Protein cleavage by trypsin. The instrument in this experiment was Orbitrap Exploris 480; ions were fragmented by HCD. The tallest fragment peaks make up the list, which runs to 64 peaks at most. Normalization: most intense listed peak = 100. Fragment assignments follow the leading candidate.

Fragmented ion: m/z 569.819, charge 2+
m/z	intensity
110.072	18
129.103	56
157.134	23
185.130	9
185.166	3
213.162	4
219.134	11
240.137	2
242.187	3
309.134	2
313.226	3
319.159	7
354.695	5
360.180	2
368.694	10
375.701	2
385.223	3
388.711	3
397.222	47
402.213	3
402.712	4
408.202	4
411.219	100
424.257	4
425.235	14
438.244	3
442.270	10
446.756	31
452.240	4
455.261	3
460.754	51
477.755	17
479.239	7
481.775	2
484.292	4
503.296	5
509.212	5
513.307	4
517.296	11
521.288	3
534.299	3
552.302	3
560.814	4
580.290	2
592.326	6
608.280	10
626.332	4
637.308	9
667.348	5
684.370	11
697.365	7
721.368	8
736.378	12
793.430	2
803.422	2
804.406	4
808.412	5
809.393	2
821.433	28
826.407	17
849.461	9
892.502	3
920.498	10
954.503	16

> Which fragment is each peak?
110.072 imm. H | 157.134 a2 | 185.130 b2 | 185.166 VI-CO internal | 213.162 VI internal | 219.134 y2 | 242.187 LK internal | 309.134 GNH internal | 313.226 b3 | 402.213 b8-H2O^2 | 402.712 b8-NH3^2 | 408.202 GNHV internal | 411.219 b8^2 | 424.257 b4-H2O | 425.235 b4-NH3 | 442.270 b4 | 452.240 b9-NH3^2 | 455.261 y4 | 460.754 b9^2 | 477.755 y9^2 | 513.307 b5 | 517.296 b10^2 | 534.299 y10^2 | 560.814 precursor-H2O^2 | 626.332 y6 | 667.348 b7-NH3 | 684.370 b7 | 697.365 y7 | 803.422 b8-H2O | 804.406 b8-NH3 | 808.412 y8-H2O | 809.393 y8-NH3 | 821.433 b8 | 826.407 y8 | 892.502 a9 | 920.498 b9 | 954.503 y9

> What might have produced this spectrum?
ALKEAGNHVIS
Reliability: near certain

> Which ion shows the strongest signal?
Peak at m/z 411.219, assigned b8^2: the first 8 residues (ALKEAGNH), charge 2+.

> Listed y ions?
y2, y4, y6, y7, y8, y9 and y10.